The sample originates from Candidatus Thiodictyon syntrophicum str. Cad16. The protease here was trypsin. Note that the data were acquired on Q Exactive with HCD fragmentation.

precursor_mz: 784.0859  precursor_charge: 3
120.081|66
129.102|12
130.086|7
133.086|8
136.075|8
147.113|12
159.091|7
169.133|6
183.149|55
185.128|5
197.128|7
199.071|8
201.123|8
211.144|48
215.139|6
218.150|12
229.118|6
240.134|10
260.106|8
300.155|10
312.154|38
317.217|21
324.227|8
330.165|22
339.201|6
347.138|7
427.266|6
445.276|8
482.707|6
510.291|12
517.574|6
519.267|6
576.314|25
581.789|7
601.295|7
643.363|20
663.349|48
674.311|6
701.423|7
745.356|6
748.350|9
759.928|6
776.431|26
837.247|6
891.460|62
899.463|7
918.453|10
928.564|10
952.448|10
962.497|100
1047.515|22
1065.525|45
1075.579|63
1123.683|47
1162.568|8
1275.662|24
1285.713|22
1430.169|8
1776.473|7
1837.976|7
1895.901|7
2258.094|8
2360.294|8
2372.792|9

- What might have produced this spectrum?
  EKFDVEIGFPIIADLSMQVAK
Probability: 99%

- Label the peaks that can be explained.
  147.113 -> y1+ +K, 218.150 -> y2+ +A, 317.217 -> y3+ +V, 445.276 -> y4+ +Q, 576.314 -> y5+ +M, 663.349 -> y6+ +S, 776.431 -> y7+ +L, 891.460 -> y8+ +D, 962.497 -> y9+ +A, 1075.579 -> y10+ +I, 1285.713 -> y12+ +PI, 643.363 -> y12++, 748.350 -> b6+, 918.453 -> b8+ +IG, 1065.525 -> b9+ +F, 1162.568 -> b10+ +P, 581.789 -> b10++, 1275.662 -> b11+ +I, 129.102 -> y1-H2O+, 130.086 -> y1-NH3+, 201.123 -> y2-NH3+, 427.266 -> y4-H2O+, 240.134 -> b2-H2O+, 601.295 -> b5-H2O+, 1047.515 -> b9-H2O+, 183.149 -> int. PI-CO, 185.128 -> int. IA, 211.144 -> int. PI, 229.118 -> int. VE, 260.106 -> int. MQ, 300.155 -> int. EIG, 324.227 -> int. PII, 347.138 -> int. SMQ, 510.291 -> int. PIIAD, 120.081 -> immonium F